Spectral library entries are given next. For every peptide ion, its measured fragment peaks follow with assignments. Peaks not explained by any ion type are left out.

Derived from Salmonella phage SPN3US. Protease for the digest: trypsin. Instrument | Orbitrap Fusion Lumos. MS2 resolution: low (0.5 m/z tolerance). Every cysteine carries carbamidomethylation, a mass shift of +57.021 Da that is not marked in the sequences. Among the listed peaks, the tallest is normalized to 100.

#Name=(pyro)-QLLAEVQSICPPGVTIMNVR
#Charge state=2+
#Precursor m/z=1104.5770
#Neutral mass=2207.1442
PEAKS
(175.13) 17 "y1"
(274.10) 8 "y2"
(338.18) 32 "b3"
(388.32) 9 "y3"
(409.21) 54 "b4"
(410.22) 11 "b4 isotope"
(510.33) 11 "a5"
(519.33) 13 "y4"
(538.26) 85 "b5"
(539.20) 10 "b5 isotope"
(542.34) 10 "y10 2+"
(620.40) 7 "b6-NH3"
(637.37) 37 "b6"
(715.36) 9 "y6-H2O"
(733.39) 17 "y6"
(834.48) 15 "b8-H2O"
(852.40) 9 "b8"
(889.39) 17 "y8"
(890.33) 10 "y8 isotope"
(986.58) 9 "y9"
(1083.55) 100 "y10"
(1084.54) 15 "y10 isotope"
(1108.46) 11 "b10-NH3"
(1243.52) 45 "y11"
(1244.51) 10 "y11 isotope"
END
Certainty: 0.99

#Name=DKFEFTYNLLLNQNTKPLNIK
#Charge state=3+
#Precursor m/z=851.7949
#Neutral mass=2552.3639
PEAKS
(120.20) 51 "Imm-F"
(129.15) 94 "y1-H2O"
(136.16) 86 "Imm-Y"
(147.08) 61 "y1"
(226.18) 81 "b2-H2O"
(243.22) 36 "y2-NH3"
(244.18) 53 "b2"
(260.19) 30 "y2"
(374.17) 35 "y3 or b3-NH3"
(391.24) 46 "b3"
(487.27) 34 "y4"
(520.37) 30 "b4"
(523.48) 27 "b8 2+"
(584.35) 100 "y5"
(585.24) 36 "y5 isotope"
(667.45) 28 "b5"
(813.63) 31 "y7"
(927.62) 31 "y8"
(944.33) 28 "y16 2+"
(1055.57) 29 "y9"
(1169.81) 46 "y10"
END
Certainty: 0.99

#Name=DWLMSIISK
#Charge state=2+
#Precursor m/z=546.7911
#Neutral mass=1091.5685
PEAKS
(130.18) 10 "y1-NH3"
(147.21) 6 "y1"
(159.19) 6 "Imm-W"
(234.31) 22 "y2"
(274.22) 100 "a2"
(284.18) 28 "b2-H2O"
(302.18) 81 "b2"
(329.27) 2 "y3-H2O"
(347.29) 20 "y3"
(397.28) 3 "b3-H2O"
(415.25) 12 "b3"
(460.31) 8 "y4"
(678.39) 67 "y6"
(679.32) 4 "y6 isotope"
(791.45) 82 "y7"
(792.42) 6 "y7 isotope"
END
Certainty: 0.99